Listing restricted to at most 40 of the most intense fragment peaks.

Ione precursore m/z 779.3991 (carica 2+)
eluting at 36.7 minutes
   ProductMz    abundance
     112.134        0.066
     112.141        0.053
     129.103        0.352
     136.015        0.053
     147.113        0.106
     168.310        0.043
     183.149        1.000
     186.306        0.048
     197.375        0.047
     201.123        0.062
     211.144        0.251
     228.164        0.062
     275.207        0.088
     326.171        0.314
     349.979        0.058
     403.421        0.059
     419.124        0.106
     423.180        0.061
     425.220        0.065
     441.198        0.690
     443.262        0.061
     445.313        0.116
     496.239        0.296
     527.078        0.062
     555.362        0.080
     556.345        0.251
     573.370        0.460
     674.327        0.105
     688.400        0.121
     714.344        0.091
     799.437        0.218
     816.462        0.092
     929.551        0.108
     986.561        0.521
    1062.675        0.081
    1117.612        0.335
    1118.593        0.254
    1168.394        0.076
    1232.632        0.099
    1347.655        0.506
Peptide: PIDDMGIQDQGLKK
Match probability: 99%
Molecular formula: C66H112N18O23S; Calculated monoisotopic mass: 1556.7868 Da; Mass error: -2.1 ppm; Explained intensity: 76%; Bond coverage: 10 of 13; Neutral mass: 1556.784 Da
Fragment assignments: {"147.113": "y1 +K", "275.207": "y2 +K", "445.313": "y4 +GL", "573.370": "y5 +Q", "688.400": "y6 +D", "816.462": "y7 +Q", "986.561": "y9 +GI", "1117.612": "y10 +M", "1232.632": "y11 +D", "1347.655": "y12 +D", "674.327": "y12(2+)", "211.144": "b2 +PI", "326.171": "b3 +D", "441.198": "b4 +D", "129.103": "y1-H2O", "556.345": "y5-NH3", "799.437": "y7-NH3", "183.149": "a2", "419.124": "internal DDMG"}

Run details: Sample: Homo sapiens. Spectra were acquired by HCD fragmentation.